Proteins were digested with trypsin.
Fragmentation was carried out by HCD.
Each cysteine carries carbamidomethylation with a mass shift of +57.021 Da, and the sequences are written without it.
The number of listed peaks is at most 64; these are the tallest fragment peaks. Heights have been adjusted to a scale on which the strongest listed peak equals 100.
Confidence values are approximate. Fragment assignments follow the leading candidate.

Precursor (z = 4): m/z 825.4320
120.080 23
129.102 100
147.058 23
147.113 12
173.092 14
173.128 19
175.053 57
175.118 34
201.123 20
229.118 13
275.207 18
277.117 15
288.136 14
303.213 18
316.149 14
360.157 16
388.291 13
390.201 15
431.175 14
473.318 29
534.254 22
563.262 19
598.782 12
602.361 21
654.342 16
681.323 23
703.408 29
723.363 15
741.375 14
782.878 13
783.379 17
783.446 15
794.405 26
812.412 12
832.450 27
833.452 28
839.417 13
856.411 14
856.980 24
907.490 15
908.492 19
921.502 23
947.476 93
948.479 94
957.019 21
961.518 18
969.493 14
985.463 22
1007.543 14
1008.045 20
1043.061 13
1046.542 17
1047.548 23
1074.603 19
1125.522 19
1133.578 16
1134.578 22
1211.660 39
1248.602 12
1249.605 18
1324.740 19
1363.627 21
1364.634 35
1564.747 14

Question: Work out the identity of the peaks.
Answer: {"y1": 147.113, "y2": 275.207, "y3": 388.291, "y8": 961.518, "y9": 1074.603, "y10": 1211.660, "y11": 1324.740, "y13++": 783.446, "y14++": 856.980, "y15++": 921.502, "y16++": 957.019, "y17++": 1007.543, "y18++": 1043.061, "b1": 175.053, "b2": 288.136, "b8": 985.463, "y1-H2O": 129.102, "b10-H2O": 1125.522, "b10-H2O++": 563.262, "b11-H2O++": 598.782, "a1": 147.058, "int ESV": 316.149, "int EFL": 390.201, "int PVKEEA": 654.342, "imm F": 120.080, "y17++ isotope": 1008.045}

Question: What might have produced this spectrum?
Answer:
  (carb)-MIDPVKEEASAATAEFLQLHLESVEELKK (confidence 99%)